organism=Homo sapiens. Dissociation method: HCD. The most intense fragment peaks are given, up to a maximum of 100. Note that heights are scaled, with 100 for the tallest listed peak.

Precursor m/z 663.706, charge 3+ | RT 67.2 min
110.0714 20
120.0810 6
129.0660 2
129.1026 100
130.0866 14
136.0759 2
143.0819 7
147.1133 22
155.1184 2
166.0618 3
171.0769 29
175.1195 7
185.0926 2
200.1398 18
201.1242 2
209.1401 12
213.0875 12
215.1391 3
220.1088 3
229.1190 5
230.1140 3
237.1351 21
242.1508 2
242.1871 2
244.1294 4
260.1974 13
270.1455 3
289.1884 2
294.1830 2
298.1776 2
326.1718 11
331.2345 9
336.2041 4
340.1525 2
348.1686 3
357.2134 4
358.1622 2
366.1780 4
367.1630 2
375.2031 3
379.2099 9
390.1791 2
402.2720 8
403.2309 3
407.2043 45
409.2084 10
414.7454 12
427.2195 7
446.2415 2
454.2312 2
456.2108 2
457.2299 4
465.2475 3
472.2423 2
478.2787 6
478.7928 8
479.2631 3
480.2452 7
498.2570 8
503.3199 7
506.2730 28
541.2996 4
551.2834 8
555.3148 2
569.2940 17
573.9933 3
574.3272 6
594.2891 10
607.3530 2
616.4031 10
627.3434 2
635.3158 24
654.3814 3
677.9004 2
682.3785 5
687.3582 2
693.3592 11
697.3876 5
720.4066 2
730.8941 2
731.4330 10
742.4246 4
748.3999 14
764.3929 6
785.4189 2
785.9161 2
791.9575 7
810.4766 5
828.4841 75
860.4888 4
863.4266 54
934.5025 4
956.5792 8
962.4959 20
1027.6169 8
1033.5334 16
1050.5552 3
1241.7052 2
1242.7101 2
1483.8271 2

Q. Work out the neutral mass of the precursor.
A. 1988.096 Da; that is (m/z − 1.00728) times 3.

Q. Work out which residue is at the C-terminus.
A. That is lysine (K).

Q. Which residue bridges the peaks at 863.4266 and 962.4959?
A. For a gap of 99.0693, the match is valine (V), with residue mass 99.0684.

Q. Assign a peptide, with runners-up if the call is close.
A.
1) [+42.0106]-QVHVELDVAKPDLTAALK, 0.99

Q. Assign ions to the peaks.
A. 147.11 [y1], 260.20 [y2], 331.23 [y3], 402.27 [y4], 503.32 [y5], 616.40 [y6], 731.43 [y7], 828.48 [y8], 414.75 [y8++], 956.58 [y9], 478.79 [y9++], 1027.62 [y10], 1241.71 [y12], 677.90 [y13++], 1483.83 [y14], 742.42 [y14++], 791.96 [y15++], 860.49 [y16++], 573.99 [y16+++], 171.08 [b1], 270.15 [b2], 407.20 [b3], 506.27 [b4], 635.32 [b5], 748.40 [b6], 863.43 [b7], 962.50 [b8], 1033.53 [b9], 687.36 [b12++], 129.10 [y1-H2O], 130.09 [y1-NH3], 242.19 [y2-H2O], 357.21 [y7-H2O++], 810.48 [y8-H2O], 390.18 [b3-NH3], 785.42 [b14-H2O++], 785.92 [b14-NH3++], 143.08 [a1], 242.15 [a2], 379.21 [a3], 478.28 [a4], 720.41 [a6], 934.50 [a8], 185.09 [int(PD-CO)], 200.14 [int(AK)], 201.12 [int(VE-CO)], 209.14 [int(VH-CO)], 213.09 [int(PD)], 215.14 [int(LT)], 229.12 [int(VE)], 237.14 [int(VH)], 244.13 [int(TAA)], 326.17 [int(PDL)], 336.20 [int(VHV)], 340.15 [int(ELD-H2O)], 348.17 [int(HVE-H2O)], 358.16 [int(ELD)], 366.18 [int(HVE)], 427.22 [int(PDLT)], 457.23 [int(VELD)], 465.25 [int(VHVE)], 479.26 [int(HVEL)], 498.26 [int(PDLTA)], 569.29 [int(PDLTAA)], 110.07 [imm H], 574.33 [y16+++ 13C], 1242.71 [y12 13C]